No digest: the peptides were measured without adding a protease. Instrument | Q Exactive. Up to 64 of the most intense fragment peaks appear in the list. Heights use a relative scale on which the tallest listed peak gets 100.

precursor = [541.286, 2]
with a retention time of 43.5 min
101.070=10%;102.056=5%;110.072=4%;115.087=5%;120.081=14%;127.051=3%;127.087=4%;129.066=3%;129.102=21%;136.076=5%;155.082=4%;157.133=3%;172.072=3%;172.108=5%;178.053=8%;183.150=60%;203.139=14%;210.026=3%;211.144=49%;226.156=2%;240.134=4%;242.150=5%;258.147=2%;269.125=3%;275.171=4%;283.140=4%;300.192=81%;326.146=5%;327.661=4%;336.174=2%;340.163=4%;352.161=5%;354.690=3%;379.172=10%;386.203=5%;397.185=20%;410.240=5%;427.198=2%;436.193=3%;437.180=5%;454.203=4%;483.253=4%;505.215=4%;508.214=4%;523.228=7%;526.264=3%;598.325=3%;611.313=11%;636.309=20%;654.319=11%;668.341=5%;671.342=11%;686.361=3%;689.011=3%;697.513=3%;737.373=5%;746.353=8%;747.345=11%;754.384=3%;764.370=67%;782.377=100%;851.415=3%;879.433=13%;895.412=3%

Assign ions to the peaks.
101.070 imm. Q | 127.087 internal GP-CO | 129.066 internal GA | 155.082 internal GP | 172.072 b(3) | 183.150 internal PL-CO | 203.139 y(2) | 211.144 internal PL | 240.134 internal GSL-H2O | 242.150 internal LQ | 258.147 internal GSL | 269.125 b(4) | 283.140 internal GPGA | 300.192 y(3) | 326.146 b(5) | 379.172 b(6)-H2O | 386.203 internal GSLQ | 397.185 b(6) | 410.240 y(4)-H2O | 436.193 b(7)-H2O | 454.203 b(7) | 483.253 internal PGAGSL | 523.228 b(8)-H2O | 636.309 b(9)-H2O | 654.319 b(9) | 754.384 a(10) | 764.370 b(10)-H2O | 782.377 b(10) | 879.433 b(11)

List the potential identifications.
GGGPGAGSLQPLA - confident

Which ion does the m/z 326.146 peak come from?
The peak at m/z 326.146 comes from b(5), that is, the first 5 residues (GGGPG), charge 1+.

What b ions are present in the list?
b3, b4, b5, b6, b7, b9, b10 and b11.